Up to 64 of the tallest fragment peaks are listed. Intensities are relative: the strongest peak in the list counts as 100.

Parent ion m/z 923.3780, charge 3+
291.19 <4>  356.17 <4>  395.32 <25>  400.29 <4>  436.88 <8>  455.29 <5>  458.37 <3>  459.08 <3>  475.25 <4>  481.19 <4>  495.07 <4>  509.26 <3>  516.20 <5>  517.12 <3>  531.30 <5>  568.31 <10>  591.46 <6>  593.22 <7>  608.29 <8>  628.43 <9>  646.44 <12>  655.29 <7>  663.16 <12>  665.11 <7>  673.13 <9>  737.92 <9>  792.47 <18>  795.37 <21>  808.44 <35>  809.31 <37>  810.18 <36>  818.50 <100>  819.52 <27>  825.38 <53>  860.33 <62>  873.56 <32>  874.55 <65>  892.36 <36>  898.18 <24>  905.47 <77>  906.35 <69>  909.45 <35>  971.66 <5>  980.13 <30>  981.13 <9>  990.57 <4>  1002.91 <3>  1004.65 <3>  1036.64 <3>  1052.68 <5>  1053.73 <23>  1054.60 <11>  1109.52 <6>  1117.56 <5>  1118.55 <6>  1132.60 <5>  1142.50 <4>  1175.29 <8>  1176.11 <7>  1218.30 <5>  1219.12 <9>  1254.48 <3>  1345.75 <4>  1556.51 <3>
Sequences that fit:
1. SSSASNEFVPNTSDNNNNSNNHN[Deamidated]M[Oxidation]R: 15%
2. SSSASNEFVPNTSDNNNNSNN[Deamidated]HNM[Oxidation]R: 15%
3. SSSASNEFVPNTSDNNNNSN[Deamidated]NHNM[Oxidation]R: 15%
4. SSSASNEFVPNTSDNNNN[Deamidated]SNNHNM[Oxidation]R: 10%
5. other: 45%
Observed mass: 2767.112 Da
Peak annotations (best match):
291.19 <4>(unassigned)  356.17 <4>(unassigned)  395.32 <25>(unassigned)  400.29 <4>(unassigned)  436.88 <8>(unassigned)  455.29 <5>(unassigned)  458.37 <3>(unassigned)  459.08 <3>(unassigned)  475.25 <4>(unassigned)  481.19 <4>(unassigned)  495.07 <4>(unassigned)  509.26 <3>(unassigned)  516.20 <5>(b6-H2O)  517.12 <3>(unassigned)  531.30 <5>(unassigned)  568.31 <10>(unassigned)  591.46 <6>(unassigned)  593.22 <7>(unassigned)  608.29 <8>(unassigned)  628.43 <9>(unassigned)  646.44 <12>(unassigned)  655.29 <7>(unassigned)  663.16 <12>(b7)  665.11 <7>(unassigned)  673.13 <9>(y11 2+)  737.92 <9>(unassigned)  792.47 <18>(unassigned)  795.37 <21>(unassigned)  808.44 <35>(unassigned)  809.31 <37>(unassigned)  810.18 <36>(unassigned)  818.50 <100>(unassigned)  819.52 <27>(unassigned)  825.38 <53>(unassigned)  860.33 <62>(unassigned)  873.56 <32>(unassigned)  874.55 <65>(b17-H2O 2+)  892.36 <36>(b9-NH3)  898.18 <24>(unassigned)  905.47 <77>(unassigned)  906.35 <69>(unassigned)  909.45 <35>(b9)  971.66 <5>(unassigned)  980.13 <30>(y17 2+)  981.13 <9>(unassigned)  990.57 <4>(unassigned)  1002.91 <3>(unassigned)  1004.65 <3>(unassigned)  1036.64 <3>(unassigned)  1052.68 <5>(unassigned)  1053.73 <23>(y18 2+)  1054.60 <11>(unassigned)  1109.52 <6>(unassigned)  1117.56 <5>(y9)  1118.55 <6>(unassigned)  1132.60 <5>(unassigned)  1142.50 <4>(unassigned)  1175.29 <8>(unassigned)  1176.11 <7>(unassigned)  1218.30 <5>(y21 2+)  1219.12 <9>(unassigned)  1254.48 <3>(unassigned)  1345.75 <4>(unassigned)  1556.51 <3>(unassigned)

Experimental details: The sample analysed here came from Saccharomyces cerevisiae. Digest: trypsin. Source instrument: Orbitrap Fusion. Low-resolution MS/MS; allow 0.5 m/z on fragment masses.